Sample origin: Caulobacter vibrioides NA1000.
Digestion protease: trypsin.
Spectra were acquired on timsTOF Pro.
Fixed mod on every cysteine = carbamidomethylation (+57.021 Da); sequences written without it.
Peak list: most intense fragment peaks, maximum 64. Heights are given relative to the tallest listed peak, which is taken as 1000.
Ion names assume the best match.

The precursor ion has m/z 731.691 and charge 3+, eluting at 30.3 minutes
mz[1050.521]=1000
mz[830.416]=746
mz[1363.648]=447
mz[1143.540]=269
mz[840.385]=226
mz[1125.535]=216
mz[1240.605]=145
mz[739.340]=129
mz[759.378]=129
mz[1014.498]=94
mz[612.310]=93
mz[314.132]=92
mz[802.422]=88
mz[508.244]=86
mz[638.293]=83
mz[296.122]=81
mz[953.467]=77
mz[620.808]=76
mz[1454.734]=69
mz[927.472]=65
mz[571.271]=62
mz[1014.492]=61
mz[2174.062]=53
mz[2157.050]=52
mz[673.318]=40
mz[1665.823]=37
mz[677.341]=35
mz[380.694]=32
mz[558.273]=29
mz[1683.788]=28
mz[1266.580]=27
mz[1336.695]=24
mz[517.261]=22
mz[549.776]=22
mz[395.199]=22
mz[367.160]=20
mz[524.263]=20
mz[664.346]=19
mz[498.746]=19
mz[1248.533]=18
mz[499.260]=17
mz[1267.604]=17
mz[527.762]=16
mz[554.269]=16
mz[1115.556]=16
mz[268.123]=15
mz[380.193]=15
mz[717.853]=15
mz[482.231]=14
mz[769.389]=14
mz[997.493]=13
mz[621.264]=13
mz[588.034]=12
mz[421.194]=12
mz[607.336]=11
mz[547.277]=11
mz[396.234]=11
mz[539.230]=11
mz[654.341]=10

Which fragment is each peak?
395.199 [y3]; 638.293 [y5]; 739.340 [y6]; 840.385 [y7]; 953.467 [y8]; 1050.521 [y9]; 1266.580 [y11]; 1363.648 [y12]; 717.853 [y13^2+]; 396.234 [b4]; 612.310 [b6]; 759.378 [b7]; 380.193 [b7^2+]; 830.416 [b8]; 927.472 [b9]; 1014.498 [b10]; 1143.540 [b11]; 1240.605 [b12]; 620.808 [b12^2+]; 677.341 [b13^2+]; 1454.734 [b14]; 621.264 [y5-NH3]; 517.261 [y9-NH3^2+]; 673.318 [y12-H2O^2+]; 498.746 [b10-H2O^2+]; 1125.535 [b11-H2O]; 769.389 [b15-H2O^2+]; 802.422 [a8]

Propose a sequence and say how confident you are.
RPAASEFAPSEPITTENYGR
ID confidence: 0.99

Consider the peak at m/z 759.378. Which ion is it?
That peak, m/z 759.378, is b7: the first 7 residues (RPAASEF), charge 1+.

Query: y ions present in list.
y3, y5, y6, y7, y8, y9, y11, y12 and y13.